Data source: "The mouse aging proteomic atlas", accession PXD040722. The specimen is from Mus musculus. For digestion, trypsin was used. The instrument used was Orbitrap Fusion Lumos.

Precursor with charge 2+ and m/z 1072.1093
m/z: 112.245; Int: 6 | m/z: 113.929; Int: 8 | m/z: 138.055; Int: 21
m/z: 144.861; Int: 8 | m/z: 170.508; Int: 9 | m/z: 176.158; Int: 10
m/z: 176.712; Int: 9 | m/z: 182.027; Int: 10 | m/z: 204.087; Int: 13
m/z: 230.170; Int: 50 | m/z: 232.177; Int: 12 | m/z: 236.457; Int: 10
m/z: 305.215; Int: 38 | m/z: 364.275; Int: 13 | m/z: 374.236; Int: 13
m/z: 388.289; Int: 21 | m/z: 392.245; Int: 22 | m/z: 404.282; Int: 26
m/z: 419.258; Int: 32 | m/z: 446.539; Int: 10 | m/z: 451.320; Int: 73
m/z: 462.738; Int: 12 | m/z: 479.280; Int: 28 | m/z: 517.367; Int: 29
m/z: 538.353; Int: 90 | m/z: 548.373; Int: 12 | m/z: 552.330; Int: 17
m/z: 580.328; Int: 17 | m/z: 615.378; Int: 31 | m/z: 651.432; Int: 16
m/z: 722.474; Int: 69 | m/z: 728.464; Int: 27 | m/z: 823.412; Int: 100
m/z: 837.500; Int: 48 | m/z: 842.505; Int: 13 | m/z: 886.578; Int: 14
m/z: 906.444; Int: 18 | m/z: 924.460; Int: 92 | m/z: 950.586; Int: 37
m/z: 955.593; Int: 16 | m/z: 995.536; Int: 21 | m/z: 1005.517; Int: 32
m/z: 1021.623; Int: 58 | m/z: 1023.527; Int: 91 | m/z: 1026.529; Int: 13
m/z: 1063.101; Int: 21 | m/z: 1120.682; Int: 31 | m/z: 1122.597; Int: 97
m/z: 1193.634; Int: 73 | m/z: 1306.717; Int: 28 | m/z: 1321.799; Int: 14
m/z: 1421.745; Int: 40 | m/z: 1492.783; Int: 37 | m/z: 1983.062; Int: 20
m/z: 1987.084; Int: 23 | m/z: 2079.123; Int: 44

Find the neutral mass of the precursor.
Neutral mass = 2 × (m/z − 1.00728) = 2142.204 Da.

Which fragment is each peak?
y1 at 451.320 | y2 at 538.353 | y3 at 651.432 | y4 at 722.474 | y5 at 837.500 | y6 at 950.586 | y7 at 1021.623 | y8 at 1120.682 | b1 at 392.245 | b2 at 479.280 | b3 at 580.328 | b5 at 823.412 | b6 at 924.460 | b7 at 1023.527 | b8 at 1122.597 | b9 at 1193.634 | b10 at 1306.717 | b11 at 1421.745 | b12 at 1492.783 | b6-H2O at 906.444 | b7-H2O at 1005.517 | a3 at 552.330 | a7 at 995.536 | parent-H2O^2+ at 1063.101 | cleaved tag at 305.215

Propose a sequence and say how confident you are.
(tmtpro)-SSTQDTVVALDALSK(tmtpro), 0.99